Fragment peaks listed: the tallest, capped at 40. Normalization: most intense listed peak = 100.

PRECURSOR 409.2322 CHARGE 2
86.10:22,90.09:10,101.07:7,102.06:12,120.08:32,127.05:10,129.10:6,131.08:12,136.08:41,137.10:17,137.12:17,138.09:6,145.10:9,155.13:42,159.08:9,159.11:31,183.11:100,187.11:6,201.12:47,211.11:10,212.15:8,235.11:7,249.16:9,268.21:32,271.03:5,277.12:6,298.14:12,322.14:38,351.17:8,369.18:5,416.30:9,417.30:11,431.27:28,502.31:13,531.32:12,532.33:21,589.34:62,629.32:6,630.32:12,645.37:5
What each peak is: 155.13 is y1 | 268.21 is y2 | 431.27 is y3 | 502.31 is y4 | 589.34 is y5 | 137.12 is y1-H2O | 211.11 is b2-H2O | 298.14 is b3-H2O | 369.18 is b4-H2O | 102.06 is a1 | 201.12 is a2 | 131.08 is SA-CO internal | 159.08 is SA internal | 159.11 is VS-CO internal | 187.11 is VS internal | 235.11 is AY internal | 322.14 is SAY internal | 86.10 is immonium L/I | 136.08 is immonium Y
Assignment: EVSAYIK[+8.0142], confident
Formula: C31[13C]6H60N6[15N]2O12; Cleavages seen: 5 of 6; Protein match: Elongation factor 1-alpha 2 (EEF1A2, Q05639); Protein positions: 173-179; Species: Homo sapiens; Measured neutral mass: 816.450 Da

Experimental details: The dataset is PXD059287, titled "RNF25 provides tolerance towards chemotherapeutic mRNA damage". Species sampled: Homo sapiens. The sample: strain: HAP1; material: cells; dose: 5 µM; time: 4 hours; extract: diGly (ubiquitin remnant) peptide enrichment. Enzymatic digestion was performed using trypsin. Run on Q Exactive Plus, fragmented with HCD.